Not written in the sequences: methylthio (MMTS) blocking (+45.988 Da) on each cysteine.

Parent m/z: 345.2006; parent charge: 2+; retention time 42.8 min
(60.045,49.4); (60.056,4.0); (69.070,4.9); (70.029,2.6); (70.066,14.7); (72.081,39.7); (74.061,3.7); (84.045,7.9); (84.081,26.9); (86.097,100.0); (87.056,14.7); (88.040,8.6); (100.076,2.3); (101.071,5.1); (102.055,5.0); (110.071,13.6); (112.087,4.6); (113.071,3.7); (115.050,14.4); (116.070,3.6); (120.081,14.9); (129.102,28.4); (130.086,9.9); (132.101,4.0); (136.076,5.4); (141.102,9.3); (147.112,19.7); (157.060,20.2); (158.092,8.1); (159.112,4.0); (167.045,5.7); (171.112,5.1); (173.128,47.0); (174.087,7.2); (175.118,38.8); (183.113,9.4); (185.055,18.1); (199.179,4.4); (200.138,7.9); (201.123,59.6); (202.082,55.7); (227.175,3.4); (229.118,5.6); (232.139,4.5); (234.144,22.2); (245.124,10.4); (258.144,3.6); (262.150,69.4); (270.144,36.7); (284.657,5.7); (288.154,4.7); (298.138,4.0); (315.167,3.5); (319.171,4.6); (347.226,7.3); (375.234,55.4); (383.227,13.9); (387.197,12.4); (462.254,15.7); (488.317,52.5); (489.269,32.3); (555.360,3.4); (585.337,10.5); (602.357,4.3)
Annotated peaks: 175.118 y1, 232.139 y2, 319.171 y3, 602.357 y6, 201.123 b2, 258.144 b3, 158.092 y1-NH3, 585.337 y6-NH3, 183.113 b2-H2O, 60.045 a1, 173.128 a2, 315.167 internal-GLSG, 86.097 imm(L/I), 112.087 imm(R-NH3)
First choice: SLGLSGR - likely, 75%; or SILGSGR - unlikely, 20%
Another sequence also explains some of the peaks.
Neutral mass: 688.387 Da

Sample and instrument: Organism(s): Saccharomyces cerevisiae. Conditions of this sample: material: whole cell lysate, affinity pulldown eluate; medium: YPD; time: mid-exponential phase. For digestion, trypsin was used. Spectra were acquired on Q Exactive.